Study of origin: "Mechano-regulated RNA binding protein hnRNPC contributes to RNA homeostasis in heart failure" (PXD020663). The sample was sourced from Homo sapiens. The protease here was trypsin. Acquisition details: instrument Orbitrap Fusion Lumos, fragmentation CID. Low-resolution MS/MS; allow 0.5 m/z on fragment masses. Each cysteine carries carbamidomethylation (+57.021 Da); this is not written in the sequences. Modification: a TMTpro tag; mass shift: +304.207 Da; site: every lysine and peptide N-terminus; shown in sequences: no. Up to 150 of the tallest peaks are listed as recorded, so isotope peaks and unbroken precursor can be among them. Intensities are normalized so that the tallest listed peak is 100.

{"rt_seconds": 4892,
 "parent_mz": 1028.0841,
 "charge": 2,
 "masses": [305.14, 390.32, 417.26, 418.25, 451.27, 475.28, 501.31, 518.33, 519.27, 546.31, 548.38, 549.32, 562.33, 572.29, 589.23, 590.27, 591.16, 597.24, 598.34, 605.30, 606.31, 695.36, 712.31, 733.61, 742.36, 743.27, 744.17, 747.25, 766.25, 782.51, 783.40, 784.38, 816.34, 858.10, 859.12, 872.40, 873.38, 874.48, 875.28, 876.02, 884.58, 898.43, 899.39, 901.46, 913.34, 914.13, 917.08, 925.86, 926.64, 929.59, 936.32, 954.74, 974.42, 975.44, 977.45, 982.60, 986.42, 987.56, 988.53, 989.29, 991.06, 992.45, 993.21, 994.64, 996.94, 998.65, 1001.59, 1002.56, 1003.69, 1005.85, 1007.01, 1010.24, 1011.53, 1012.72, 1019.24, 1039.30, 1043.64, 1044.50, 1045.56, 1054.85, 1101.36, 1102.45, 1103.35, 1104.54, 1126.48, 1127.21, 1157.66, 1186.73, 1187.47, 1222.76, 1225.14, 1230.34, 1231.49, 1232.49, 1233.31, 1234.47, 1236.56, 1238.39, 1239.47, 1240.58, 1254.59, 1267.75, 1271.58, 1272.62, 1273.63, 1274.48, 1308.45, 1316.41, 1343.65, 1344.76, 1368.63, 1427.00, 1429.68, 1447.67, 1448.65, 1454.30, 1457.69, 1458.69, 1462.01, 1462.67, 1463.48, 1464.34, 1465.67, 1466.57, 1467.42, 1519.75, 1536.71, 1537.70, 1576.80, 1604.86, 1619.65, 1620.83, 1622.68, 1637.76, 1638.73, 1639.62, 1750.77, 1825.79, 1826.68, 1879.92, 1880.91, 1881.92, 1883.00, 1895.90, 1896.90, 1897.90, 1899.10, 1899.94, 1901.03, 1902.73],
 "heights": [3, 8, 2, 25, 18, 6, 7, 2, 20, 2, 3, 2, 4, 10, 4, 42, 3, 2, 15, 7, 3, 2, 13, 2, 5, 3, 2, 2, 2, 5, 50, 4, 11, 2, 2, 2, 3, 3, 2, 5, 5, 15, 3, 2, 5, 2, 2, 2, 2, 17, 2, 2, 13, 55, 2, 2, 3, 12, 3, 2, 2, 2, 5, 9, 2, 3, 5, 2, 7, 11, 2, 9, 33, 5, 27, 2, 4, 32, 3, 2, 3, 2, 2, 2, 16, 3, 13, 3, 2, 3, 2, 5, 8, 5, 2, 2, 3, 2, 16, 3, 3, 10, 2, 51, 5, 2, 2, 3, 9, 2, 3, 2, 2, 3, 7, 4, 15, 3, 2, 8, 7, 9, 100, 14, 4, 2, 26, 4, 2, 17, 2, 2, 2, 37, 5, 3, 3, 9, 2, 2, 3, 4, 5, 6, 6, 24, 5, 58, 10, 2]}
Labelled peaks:
| m/z | ion |
|---|---|
| 451.27 | y1 |
| 598.34 | y2 |
| 712.31 | y3 |
| 783.40 | y4 |
| 898.43 | y5 |
| 1011.53 | y6 |
| 1126.48 | y7 |
| 1239.47 | y8 |
| 1368.63 | y9 |
| 1465.67 | y10 |
| 1536.71 | y11 |
| 1637.76 | y12 |
| 418.25 | b1 |
| 519.27 | b2 |
| 590.27 | b3 |
| 816.34 | b5 |
| 929.59 | b6 |
| 1044.50 | b7 |
| 1157.66 | b8 |
| 1272.62 | b9 |
| 1343.65 | b10 |
| 1457.69 | b11 |
| 1604.86 | b12 |
| 1447.67 | y10-H2O |
| 1448.65 | y10-NH3 |
| 1519.75 | y11-NH3 |
| 1620.83 | y12-NH3 |
| 501.31 | b2-H2O |
| 572.29 | b3-H2O |
| 1254.59 | b9-H2O |
| 390.32 | a1 |
| 562.33 | a3 |
| 901.46 | a6 |
| 1429.68 | a11 |
| 1576.80 | a12 |
| 1019.24 | prec-H2O++ |
| 591.16 | b3 iso1 |
| 784.38 | y4 iso1 |
| 899.39 | y5 iso1 |
| 1012.72 | y6 iso1 |
| 1045.56 | b7 iso1 |
| 1240.58 | y8 iso1 |
| 1273.63 | b9 iso1 |
| 1344.76 | b10 iso1 |
| 1458.69 | b11 iso1 |
| 1466.57 | y10 iso1 |
| 1537.70 | y11 iso1 |
| 1638.73 | y12 iso1 |
Putative peptide: LTAPELDIDANFK
ID confidence: 99%
Modifications: only the fixed ones
Cleavages seen: 12 of 12
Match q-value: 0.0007
Protein match: Titin (TTN, Q8WZ42)
Observed mass: 2054.154 Da
Order not shown by the fragments: none